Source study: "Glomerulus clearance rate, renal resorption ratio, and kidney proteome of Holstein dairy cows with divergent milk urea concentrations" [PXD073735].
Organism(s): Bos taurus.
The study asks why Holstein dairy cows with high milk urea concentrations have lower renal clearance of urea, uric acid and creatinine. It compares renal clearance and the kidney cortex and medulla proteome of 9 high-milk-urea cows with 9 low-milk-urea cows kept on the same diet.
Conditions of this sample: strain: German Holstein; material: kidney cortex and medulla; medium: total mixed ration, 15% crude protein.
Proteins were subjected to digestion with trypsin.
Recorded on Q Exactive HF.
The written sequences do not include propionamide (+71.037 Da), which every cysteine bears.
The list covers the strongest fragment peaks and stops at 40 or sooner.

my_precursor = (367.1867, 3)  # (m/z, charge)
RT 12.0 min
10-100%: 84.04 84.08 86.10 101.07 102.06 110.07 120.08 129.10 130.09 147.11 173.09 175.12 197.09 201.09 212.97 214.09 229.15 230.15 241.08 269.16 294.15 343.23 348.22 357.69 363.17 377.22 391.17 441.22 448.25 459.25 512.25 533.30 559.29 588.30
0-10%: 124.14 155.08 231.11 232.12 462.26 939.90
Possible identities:
1. KTTQEAFM(+15.99)K | 0.99
Modified residues: oxidation on M8 | Molecular formula: C47H78N12O16S | Calculated mass: 1098.5379 Da | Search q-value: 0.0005 | Protein: Fructose-bisphosphate aldolase B (ALDOB, Q3T0S5) | Residues: 322-330 | Species: Bos taurus | Measured neutral mass: 1098.538 Da | Order taken from the database: K1-T2, T3-Q4
Peaks accounted for: 84.04 E-H2O immonium | 84.08 K-NH3 immonium | 102.06 E immonium | 129.10 y1-H2O | 147.11 y1 | 441.22 y3 | 120.08 F immonium | 294.15 y2 | 512.25 y4 | 130.09 y1-NH3 | 377.22 y3-CH4SO | 230.15 b2 | 448.25 y4-CH4SO | 588.30 b5 | 101.07 Q immonium | 459.25 b4